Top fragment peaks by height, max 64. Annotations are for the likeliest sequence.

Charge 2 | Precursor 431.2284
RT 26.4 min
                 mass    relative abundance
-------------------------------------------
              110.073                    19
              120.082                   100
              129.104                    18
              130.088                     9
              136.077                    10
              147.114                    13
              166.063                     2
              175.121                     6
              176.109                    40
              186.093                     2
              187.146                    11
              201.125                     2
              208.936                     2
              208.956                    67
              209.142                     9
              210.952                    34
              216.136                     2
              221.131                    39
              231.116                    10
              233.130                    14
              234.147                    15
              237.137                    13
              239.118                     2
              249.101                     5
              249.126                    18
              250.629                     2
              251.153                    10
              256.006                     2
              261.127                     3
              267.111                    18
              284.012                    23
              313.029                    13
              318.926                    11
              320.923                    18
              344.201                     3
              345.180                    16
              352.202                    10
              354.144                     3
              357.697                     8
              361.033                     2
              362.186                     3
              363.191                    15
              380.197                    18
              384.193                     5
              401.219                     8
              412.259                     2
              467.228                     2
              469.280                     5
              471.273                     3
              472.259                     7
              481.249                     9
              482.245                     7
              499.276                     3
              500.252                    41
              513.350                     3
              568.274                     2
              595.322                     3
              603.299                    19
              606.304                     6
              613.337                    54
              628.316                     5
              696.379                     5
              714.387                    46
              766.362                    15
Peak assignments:
| m/z | ion |
|---|---|
| 147.114 | y1 |
| 234.147 | y2 |
| 363.191 | y3 |
| 500.252 | y4 |
| 250.629 | y4++ |
| 613.337 | y5 |
| 714.387 | y6 |
| 357.697 | y6++ |
| 249.126 | b2 |
| 499.276 | b4 |
| 628.316 | b5 |
| 129.104 | y1-H2O |
| 130.088 | y1-NH3 |
| 216.136 | y2-H2O |
| 345.180 | y3-H2O |
| 482.245 | y4-H2O |
| 595.322 | y5-H2O |
| 696.379 | y6-H2O |
| 231.116 | b2-H2O |
| 344.201 | b3-H2O |
| 221.131 | a2 |
| 471.273 | a4 |
| 239.118 | int. HE-CO |
| 249.101 | int. HE-H2O |
| 251.153 | int. LH |
| 267.111 | int. HE |
| 352.202 | int. TLH |
| 354.144 | int. HES |
| 362.186 | int. LHE-H2O |
| 380.197 | int. LHE |
| 467.228 | int. LHES |
| 481.249 | int. TLHE |
| 110.073 | Imm-H |
| 120.082 | Imm-F |
Putative IDs:
1. FTLHESK | 0.99
Molecular formula: C39H60N10O12
Cleavages seen: 6 of 6
From protein: Dual specificity mitogen-activated protein kinase kinase 6 (MAP2K6, P52564)
Protein positions: 314-320
Precursor neutral mass: 860.442 Da
Probably mixed in: PYMAPER/2 at m/z 432.21, with y1 175.121, b2 261.127, y3 401.219, y4 472.259, y5 603.299, y6 766.362

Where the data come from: The sample was taken from Homo sapiens. For these spectra the fragmentation method was HCD.